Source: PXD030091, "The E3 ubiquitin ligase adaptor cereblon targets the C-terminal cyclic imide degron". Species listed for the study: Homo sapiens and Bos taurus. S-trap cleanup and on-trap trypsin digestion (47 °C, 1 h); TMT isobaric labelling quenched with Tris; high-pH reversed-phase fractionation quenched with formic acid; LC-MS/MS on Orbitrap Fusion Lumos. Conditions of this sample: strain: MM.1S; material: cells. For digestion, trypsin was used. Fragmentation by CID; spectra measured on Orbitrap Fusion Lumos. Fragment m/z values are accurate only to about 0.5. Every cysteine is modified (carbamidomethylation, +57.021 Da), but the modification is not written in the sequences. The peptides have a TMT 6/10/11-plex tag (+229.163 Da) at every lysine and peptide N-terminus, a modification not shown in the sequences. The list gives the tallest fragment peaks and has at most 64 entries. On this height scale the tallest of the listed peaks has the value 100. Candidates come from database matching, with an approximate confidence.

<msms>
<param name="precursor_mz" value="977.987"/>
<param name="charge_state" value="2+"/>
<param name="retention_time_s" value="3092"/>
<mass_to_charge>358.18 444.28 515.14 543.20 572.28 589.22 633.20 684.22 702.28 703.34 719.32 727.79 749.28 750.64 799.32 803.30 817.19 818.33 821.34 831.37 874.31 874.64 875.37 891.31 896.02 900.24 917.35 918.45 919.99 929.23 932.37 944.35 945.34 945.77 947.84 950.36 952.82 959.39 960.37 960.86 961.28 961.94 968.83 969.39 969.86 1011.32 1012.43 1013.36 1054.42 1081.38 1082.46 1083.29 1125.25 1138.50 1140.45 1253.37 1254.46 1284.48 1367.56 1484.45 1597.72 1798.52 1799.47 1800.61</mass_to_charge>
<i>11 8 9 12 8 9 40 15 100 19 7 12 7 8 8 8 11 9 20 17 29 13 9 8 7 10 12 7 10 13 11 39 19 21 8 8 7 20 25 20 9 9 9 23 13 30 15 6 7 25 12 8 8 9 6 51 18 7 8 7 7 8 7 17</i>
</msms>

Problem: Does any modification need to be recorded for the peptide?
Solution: The answer is no.

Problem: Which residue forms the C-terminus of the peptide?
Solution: That is arginine (R).

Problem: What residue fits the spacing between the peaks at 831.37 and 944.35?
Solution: A gap of 112.98 fits leucine or isoleucine (L/I), residue mass 113.08.

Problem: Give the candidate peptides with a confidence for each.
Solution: QNAQCLHGDIAQSQR
Confidence: near certain, 99%
Close rivals: n/a

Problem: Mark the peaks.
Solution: 358.18 (b1) | 444.28 (a2) | 515.14 (a3) | 543.20 (b3) | 572.28 (y5-17) | 589.22 (y5) | 702.28 (y6) | 703.34 (y6 M+1) | 719.32 (b11^2+) | 803.30 (a5) | 817.19 (y7) | 831.37 (b5) | 874.31 (y8) | 944.35 (b6) | 945.34 (b6 M+1) | 968.83 (prec-18^2+) | 1011.32 (y9) | 1012.43 (y9 M+1) | 1081.38 (b7) | 1082.46 (b7 M+1) | 1138.50 (b8) | 1253.37 (b9) | 1254.46 (b9 M+1) | 1284.48 (y11) | 1597.72 (y14)

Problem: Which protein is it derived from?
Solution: ATP-dependent RNA helicase DDX50 (DDX50, Q9BQ39, Homo sapiens), residues 413 to 427; it is shared, with other genes numbering 1.

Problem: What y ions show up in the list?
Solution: y5, y6, y7, y8, y9, y11 and y14.

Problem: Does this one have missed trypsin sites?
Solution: Zero missed sites.

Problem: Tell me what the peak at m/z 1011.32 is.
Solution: mz=1011.32; ion=y9; description=the last 9 residues (HGDIAQSQR), charge 1+